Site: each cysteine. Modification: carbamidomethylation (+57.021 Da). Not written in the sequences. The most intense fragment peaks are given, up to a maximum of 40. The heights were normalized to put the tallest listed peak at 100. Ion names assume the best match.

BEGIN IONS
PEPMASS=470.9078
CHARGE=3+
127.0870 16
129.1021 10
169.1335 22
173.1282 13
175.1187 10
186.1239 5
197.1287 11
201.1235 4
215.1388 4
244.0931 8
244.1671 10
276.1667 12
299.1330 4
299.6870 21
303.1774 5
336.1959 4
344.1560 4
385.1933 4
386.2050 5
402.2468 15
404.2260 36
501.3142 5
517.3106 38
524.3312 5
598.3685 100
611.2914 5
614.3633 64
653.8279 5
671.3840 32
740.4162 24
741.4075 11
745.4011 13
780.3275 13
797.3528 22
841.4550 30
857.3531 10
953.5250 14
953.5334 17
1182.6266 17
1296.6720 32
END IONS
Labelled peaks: 175.1187 y1 +R, 276.1667 y2 +T, 404.2260 y3 +Q, 517.3106 y4 +L, 614.3633 y5 +P, 671.3840 y6 +G, 336.1959 y6 2+, 1182.6266 y10, 1296.6720 y11 +N, 385.1933 b3 +NNR, 611.2914 b5 +PE, 797.3528 b7 +EG, 780.3275 b7-NH3
Call: NNRPEEGPLQTR 0.99
Molecular formula: C57H95N21O21
Observed mass: 1409.702 Da
Stretches of unproven order: P4-E5

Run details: The study's record names Spodoptera frugiperda and Trichoplusia ni. Proteins were subjected to digestion with trypsin. Processing: isotope clusters collapsed and converted to charge 1; other peaks left as measured.